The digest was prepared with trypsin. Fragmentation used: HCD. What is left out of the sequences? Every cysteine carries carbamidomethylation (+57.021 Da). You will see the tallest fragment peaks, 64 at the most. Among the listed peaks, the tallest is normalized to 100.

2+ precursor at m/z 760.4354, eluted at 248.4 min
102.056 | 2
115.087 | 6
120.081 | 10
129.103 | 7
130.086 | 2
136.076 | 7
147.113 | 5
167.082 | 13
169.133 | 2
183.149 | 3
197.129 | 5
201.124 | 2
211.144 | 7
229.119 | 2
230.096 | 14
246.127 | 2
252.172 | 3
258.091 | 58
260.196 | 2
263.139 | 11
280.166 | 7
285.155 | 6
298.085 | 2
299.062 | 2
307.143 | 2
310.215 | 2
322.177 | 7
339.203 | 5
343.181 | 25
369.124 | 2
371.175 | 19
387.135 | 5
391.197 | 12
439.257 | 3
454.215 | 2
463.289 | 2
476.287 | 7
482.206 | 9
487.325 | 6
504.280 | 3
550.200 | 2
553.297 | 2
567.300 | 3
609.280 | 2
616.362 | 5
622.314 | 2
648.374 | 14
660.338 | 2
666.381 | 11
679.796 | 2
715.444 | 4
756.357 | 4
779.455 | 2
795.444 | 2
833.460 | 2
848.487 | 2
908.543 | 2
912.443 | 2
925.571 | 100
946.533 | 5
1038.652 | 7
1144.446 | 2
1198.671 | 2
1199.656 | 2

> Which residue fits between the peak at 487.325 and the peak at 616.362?
Gap 129.037: glutamate (E), residue mass 129.043.

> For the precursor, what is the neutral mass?
1518.856 Da, obtained as 2 × (m/z − 1.00728).

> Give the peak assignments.
E immonium 102.056
y1-H2O 129.103
y1-NH3 130.086
y1 147.113
a2 197.129
y2 260.196
internal-PLV 310.215
b3 322.177
internal-LPC 371.175
internal-PLVE 439.257
a4 454.215
y8 2+ 463.289
b4 482.206
y4 487.325
internal-PLVEN 553.297
y5 616.362
y11 2+ 648.374
internal-PLVENL 666.381
y6 715.444
y8-NH3 908.543
y8 925.571
y9 1038.652
y10 1198.671

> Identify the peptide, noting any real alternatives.
(pyro)-QLPCIPLVENLLK
Conf.: 99%